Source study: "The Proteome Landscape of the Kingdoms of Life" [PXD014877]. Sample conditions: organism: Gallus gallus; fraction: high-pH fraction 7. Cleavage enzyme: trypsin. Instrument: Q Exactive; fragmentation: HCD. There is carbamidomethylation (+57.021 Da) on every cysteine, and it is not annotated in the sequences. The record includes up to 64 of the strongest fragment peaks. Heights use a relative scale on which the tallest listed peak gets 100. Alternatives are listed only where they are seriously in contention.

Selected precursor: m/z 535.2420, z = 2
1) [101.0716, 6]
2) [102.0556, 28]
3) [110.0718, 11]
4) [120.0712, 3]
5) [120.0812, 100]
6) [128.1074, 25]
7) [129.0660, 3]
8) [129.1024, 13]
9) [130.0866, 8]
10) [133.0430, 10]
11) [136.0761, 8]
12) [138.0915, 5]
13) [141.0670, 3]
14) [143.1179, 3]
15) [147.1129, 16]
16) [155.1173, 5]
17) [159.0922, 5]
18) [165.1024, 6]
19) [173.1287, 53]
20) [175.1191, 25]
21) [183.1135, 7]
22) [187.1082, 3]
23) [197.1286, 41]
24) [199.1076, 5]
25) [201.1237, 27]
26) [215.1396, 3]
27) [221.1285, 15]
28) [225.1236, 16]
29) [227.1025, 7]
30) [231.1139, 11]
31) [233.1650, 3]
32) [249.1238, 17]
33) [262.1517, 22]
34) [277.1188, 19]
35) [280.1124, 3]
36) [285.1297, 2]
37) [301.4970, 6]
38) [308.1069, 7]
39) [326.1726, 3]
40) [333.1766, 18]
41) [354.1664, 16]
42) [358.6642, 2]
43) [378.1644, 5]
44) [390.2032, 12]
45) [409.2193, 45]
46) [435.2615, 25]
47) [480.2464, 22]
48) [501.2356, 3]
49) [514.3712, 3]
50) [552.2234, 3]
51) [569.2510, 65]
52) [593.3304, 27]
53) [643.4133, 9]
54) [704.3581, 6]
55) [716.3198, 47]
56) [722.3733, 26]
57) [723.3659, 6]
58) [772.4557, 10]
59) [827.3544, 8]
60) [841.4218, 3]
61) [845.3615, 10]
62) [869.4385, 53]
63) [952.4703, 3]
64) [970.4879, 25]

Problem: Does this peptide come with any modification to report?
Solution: Yes. Present: cyclisation to pyroglutamate on the N-terminus.

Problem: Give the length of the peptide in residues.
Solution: 8 residues long.

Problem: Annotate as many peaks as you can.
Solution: y1 (175.1191), y2 (262.1517), y3 (409.2193), y4 (569.2510), y4++ (285.1297), y5 (716.3198), y5++ (358.6642), y6 (845.3615), b2 (225.1236), b3 (354.1664), b4 (501.2356), y4-NH3 (552.2234), y6-H2O (827.3544), a2 (197.1286), a3 (326.1726), int(EF-CO) (249.1238), int(EF) (277.1188), int(FC-CO) (280.1124), int(FC) (308.1069), int(LEF) (390.2032), imm. Q (101.0716), imm. E (102.0556), imm. F (120.0812), imm. C(cam) (133.0430)

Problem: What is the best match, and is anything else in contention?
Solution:
1) [Gln->pyro-Glu]-QLEFCFSR, probability 99%
Probable second peptide in the scan: VTFELFADK/2 at m/z 535.28, with y1 (147.1129), b2 (201.1237), y3 (333.1766), y4 (480.2464), y5 (593.3304), y6 (722.3733), y7 (869.4385), y8 (970.4879)